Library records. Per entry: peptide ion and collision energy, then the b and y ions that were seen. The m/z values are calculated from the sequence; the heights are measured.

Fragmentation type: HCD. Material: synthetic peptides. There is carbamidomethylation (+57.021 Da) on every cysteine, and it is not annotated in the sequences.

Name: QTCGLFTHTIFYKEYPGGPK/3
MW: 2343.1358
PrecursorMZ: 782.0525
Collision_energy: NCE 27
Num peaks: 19
147.1128 10 y1+
228.1343 11 y5++
230.1135 37 b2+
244.1656 21 y2+
455.2613 39 y5+
519.7664 19 y9++
593.3006 24 y10++
618.3246 27 y6+
700.3665 30 y12++
747.3672 51 y7+
768.8959 31 y13++
819.4197 40 y14++
875.4622 32 y8+
892.9540 100 y15++
978.0067 49 y17++
1038.5255 39 y9+
1058.0221 72 y18++
1185.5939 35 y10+
1298.6780 15 y11+

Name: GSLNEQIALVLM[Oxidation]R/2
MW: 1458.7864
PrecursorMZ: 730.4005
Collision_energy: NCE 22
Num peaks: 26
145.0608 1 b2+
175.1190 9 y1+
258.1448 3 b3+
322.1544 18 y2+
372.1878 9 b4+
435.2384 73 y3+
480.2890 1 y8++
501.2303 16 b5+
534.3068 55 y4+
544.8102 1 y9++
601.8317 12 y10++
629.2889 14 b6+
647.3909 41 y5+
658.3738 13 y11++
701.8898 1 y12++
718.4280 100 y6+
742.3730 28 b7+
813.4101 13 b8+
831.5121 40 y7+
926.4942 17 b9+
959.5707 29 y8+
1025.5626 20 b10+
1088.6133 14 y9+
1138.6466 5 b11+
1202.6561 8 y10+
1285.6820 3 b12+

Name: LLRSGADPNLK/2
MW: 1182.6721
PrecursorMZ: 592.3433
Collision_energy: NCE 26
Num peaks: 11
147.1128 8 y1+
260.1969 5 y2+
357.2007 1 b7++
374.2398 1 y3+
383.2765 2 b3+
462.7485 6 b9++
471.2926 75 y4+
713.3940 100 b7+
801.4101 2 y8+
924.4897 12 b9+
1037.5739 6 b10+

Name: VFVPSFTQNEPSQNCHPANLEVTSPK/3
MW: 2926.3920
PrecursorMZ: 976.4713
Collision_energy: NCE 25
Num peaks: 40
147.1128 1 y1+
244.1656 4 y2+
247.1441 74 b2+
331.1976 3 y3+
346.2125 18 b3+
432.2453 2 y4+
443.2653 1 b4+
528.2902 1 y10++
530.2973 1 b5+
531.3137 2 y5+
596.8196 2 y11++
660.3563 2 y6+
676.8350 1 y12++
677.3657 3 b6+
733.8564 3 y13++
773.4404 1 y7+
778.4134 1 b7+
797.8857 2 y14++
841.4017 2 y15++
887.4833 1 y8+
889.9282 36 y16++
906.4720 1 b8+
936.9203 1 b16++
954.4495 7 y17++
958.5204 1 y9+
1011.4709 14 y18++
1055.5731 12 y10+
1075.5002 7 y19++
1126.0240 22 y20++
1149.5575 3 b10+
1192.6321 2 y11+
1199.5582 7 y21++
1243.0742 9 y22++
1248.5842 1 b22++
1291.6006 100 y23++
1341.1349 4 y24++
1342.6241 1 b24++
1352.6627 1 y12+
1466.7057 1 y13+
1778.8490 3 y16+

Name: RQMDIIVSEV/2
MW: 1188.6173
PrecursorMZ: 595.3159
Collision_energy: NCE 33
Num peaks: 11
118.0863 10 y1+
247.1288 4 y2+
322.6629 2 b5++
334.1609 8 y3+
379.2049 3 b6++
531.2344 36 b4+
644.3185 85 b5+
757.4025 100 b6+
856.4709 49 b7+
943.5030 18 b8+
1072.5455 16 b9+

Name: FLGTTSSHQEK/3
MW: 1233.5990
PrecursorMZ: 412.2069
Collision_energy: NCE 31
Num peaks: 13
147.1128 100 y1+
261.1598 29 b2+
276.1554 29 y2+
358.1721 34 y6++
404.2140 18 y3+
408.6960 74 y7++
459.2198 22 y8++
487.7305 99 y9++
541.2729 33 y4+
544.2725 32 y10++
628.3049 49 y5+
715.3369 82 y6+
816.3846 75 y7+

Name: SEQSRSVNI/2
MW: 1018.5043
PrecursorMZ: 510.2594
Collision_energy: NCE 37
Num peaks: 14
132.1019 26 y1+
217.0819 51 b2+
246.1448 22 y2+
294.6404 1 b5++
345.1405 6 b3+
345.2133 1 y3+
432.1725 1 b4+
588.2736 17 b5+
588.3464 6 y5+
675.3784 43 y6+
774.3741 34 b7+
803.4370 100 y7+
888.4170 39 b8+
932.4796 2 y8+

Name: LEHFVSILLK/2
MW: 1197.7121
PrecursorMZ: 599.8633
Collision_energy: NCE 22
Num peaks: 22
147.1128 8 y1+
243.1339 6 b2+
260.1969 5 y2+
373.2809 3 y3+
380.1928 15 b3+
413.7265 1 b7++
470.2686 1 b8++
478.8000 100 y8++
486.3650 1 y4+
526.8106 1 b9++
527.2612 6 b4+
543.3213 11 y9++
573.3970 6 y5+
626.3297 4 b5+
672.4655 10 y6+
713.3617 2 b6+
819.5339 18 y7+
826.4457 3 b7+
939.5298 6 b8+
956.5928 8 y8+
1052.6139 4 b9+
1085.6354 1 y9+

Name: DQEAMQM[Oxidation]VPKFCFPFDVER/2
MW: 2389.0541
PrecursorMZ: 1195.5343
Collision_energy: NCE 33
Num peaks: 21
175.1190 16 y1+
244.0928 21 b2+
373.1354 26 b3+
403.2299 42 y3+
444.1725 39 b4+
575.2130 23 b5+
703.2715 15 b6+
721.3503 10 y11++
762.3781 39 y6+
850.3069 20 b7+
909.4465 15 y7+
949.3754 5 b8+
973.9517 6 y15++
1009.4703 5 y16++
1069.4772 27 y8+
1073.9916 5 y17++
1138.0209 3 y18++
1216.5455 19 y9+
1344.6405 6 y10+
1441.6932 100 y11+
1540.7617 6 y12+